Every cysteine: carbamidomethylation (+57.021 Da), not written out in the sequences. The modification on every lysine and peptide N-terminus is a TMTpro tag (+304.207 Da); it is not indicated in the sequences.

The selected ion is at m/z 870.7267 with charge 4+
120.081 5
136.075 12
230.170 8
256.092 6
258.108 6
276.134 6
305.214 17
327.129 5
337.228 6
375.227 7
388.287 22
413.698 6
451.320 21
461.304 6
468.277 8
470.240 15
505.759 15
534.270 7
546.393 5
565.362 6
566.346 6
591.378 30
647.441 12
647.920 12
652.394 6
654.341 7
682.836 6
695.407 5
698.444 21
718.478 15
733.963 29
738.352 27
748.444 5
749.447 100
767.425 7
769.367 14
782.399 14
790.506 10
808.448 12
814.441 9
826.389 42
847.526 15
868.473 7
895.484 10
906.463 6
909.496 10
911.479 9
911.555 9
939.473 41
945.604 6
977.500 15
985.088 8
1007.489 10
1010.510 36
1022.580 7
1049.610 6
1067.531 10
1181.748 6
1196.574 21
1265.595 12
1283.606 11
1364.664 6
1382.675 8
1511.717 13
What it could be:
1) YGEDGLAGESVEFQNLATLKPSNK (0.99)
Calculated mass: 3478.8765 Da; Explained intensity: 70%; Bonds covered: 22 of 23; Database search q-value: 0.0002; Protein: DNA-directed RNA polymerase II subunit RPB1 (POLR2A, P24928); Taxon: Homo sapiens; Stretches of unproven order: G2-E3
Ions assigned: 451.320 (y1); 565.362 (y2); 652.394 (y3); 749.447 (y4); 375.227 (y4^2+); 1181.748 (y5); 591.378 (y5^2+); 647.920 (y6^2+); 698.444 (y7^2+); 733.963 (y8^2+); 790.506 (y9^2+); 847.526 (y10^2+); 911.555 (y11^2+); 985.088 (y12^2+); 1049.610 (y13^2+); 468.277 (b1); 654.341 (b3); 769.367 (b4); 826.389 (b5); 939.473 (b6); 1010.510 (b7); 1067.531 (b8); 1196.574 (b9); 1283.606 (b10); 1382.675 (b11); 1511.717 (b12); 1265.595 (b10-H2O); 1364.664 (b11-H2O); 911.479 (a6); 258.108 (internal AGE); 276.134 (internal FQ); 546.393 (internal LK); 647.441 (internal TLK); 718.478 (internal ATLK); 120.081 (imm. F); 136.075 (imm. Y); 305.214 (intact tag)
Likely interfering peptide: TVDFTQDSNYLLTGGQDK/3 at m/z 870.79, with 566.346 (y2); 767.425 (b4); 808.448 (y5); 868.473 (b5); 909.496 (y6); 1022.580 (y7)

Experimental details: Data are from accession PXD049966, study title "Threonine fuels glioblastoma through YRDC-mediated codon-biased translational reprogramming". The sample comes from Homo sapiens. Conditions of this sample: strain: GSC456; material: glioblastoma stem cells; health: glioblastoma; fraction: 04. Digestion was done with trypsin. MS/MS on Orbitrap Fusion Lumos, fragmentation by HCD.